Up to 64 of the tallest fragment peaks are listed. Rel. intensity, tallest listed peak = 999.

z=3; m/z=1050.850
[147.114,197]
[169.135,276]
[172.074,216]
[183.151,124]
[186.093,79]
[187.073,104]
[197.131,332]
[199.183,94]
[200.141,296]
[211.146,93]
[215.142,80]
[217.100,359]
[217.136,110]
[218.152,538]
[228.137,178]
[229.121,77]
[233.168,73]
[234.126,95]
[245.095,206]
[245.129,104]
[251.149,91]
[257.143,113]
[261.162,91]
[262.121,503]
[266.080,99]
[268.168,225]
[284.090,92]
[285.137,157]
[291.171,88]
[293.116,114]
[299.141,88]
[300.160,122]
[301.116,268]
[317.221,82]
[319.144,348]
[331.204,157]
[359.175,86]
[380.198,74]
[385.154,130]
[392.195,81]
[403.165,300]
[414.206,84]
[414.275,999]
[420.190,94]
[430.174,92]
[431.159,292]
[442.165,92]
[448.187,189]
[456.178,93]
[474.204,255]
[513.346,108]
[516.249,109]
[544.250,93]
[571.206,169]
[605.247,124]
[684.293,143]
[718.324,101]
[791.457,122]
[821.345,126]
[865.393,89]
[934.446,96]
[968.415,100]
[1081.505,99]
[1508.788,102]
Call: not identified

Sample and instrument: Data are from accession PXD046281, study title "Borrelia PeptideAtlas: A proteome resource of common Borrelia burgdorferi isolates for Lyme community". The sample was taken from Borreliella burgdorferi. Experimental condition: strain: B31; time: stationary phase; method: Q Exactive.